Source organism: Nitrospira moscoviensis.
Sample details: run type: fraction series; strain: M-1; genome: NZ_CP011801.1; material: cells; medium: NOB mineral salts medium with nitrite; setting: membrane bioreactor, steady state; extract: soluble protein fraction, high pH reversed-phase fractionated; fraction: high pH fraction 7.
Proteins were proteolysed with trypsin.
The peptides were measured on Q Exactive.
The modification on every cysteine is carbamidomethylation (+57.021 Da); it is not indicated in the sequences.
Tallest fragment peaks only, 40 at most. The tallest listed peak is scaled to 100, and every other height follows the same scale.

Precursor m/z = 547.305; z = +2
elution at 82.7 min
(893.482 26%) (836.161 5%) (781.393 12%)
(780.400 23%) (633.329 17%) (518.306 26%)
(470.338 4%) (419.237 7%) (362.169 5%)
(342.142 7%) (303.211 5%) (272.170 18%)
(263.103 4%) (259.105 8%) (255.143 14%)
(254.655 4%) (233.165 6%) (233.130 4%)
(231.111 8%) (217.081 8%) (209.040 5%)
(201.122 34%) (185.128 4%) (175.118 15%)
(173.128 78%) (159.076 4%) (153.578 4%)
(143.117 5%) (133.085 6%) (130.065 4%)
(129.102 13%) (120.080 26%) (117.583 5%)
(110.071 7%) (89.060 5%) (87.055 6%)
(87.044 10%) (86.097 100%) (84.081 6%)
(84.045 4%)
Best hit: SIIFDVFPR
Reliability: 99%
Mods: none; Calculated mass: 1092.5968 Da; Explained intensity: 71%; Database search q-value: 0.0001; Protein match: Xaa-Pro aminopeptidase (pepP, A0A0K2GFL6); Location: 229-237; Measured neutral mass: 1092.595 Da; Order not shown by the fragments: S1-I2
Fragment annotation:
86.097  immonium L/I
120.080  immonium F
173.128  a2
175.118  y1
201.122  b2
255.143  y2-NH3
263.103  FD internal
272.170  y2
362.169  FDV internal
419.237  y3
518.306  y4
633.329  y5
780.400  y6
893.482  y7